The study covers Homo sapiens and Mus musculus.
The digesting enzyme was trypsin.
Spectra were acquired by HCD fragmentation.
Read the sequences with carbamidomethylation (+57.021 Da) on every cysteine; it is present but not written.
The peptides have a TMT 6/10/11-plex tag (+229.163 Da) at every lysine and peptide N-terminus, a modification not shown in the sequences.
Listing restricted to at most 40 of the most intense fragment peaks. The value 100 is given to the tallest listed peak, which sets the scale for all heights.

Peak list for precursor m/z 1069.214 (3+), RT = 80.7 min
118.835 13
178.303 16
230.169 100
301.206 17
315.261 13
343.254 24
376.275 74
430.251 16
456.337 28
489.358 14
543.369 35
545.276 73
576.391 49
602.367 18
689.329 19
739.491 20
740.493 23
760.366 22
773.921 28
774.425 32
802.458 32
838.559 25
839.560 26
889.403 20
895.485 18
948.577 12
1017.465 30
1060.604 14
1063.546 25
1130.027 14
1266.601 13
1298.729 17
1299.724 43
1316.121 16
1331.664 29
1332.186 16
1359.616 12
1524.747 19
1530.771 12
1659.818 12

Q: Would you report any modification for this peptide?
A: No reportable modification.

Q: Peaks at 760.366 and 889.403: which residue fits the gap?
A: Observed 129.037, residue mass 129.043, matched to glutamate (E).

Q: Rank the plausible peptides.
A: AEDSGAEQLASEIEPSREESWVSIK, 99%

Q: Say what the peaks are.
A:
230.169	whole tag
301.206	b(1)
376.275	y(1)
430.251	b(2)
489.358	y(2)
545.276	b(3)
576.391	y(3)
689.329	b(5)
760.366	b(6)
773.921	y(11)++
774.425	y(11)++ isotope
889.403	b(7)
948.577	y(6)
1017.465	b(8)
1063.546	prec-NH3+++
Further peaks fit a co-eluting peptide: LLSPVVPQISAPQSNK, 2+, precursor 1068.64. Ions: b(2) 456.337, b(3) 543.369, b(5) 739.491, y(5) 802.458, b(6) 838.559, y(10) 1298.729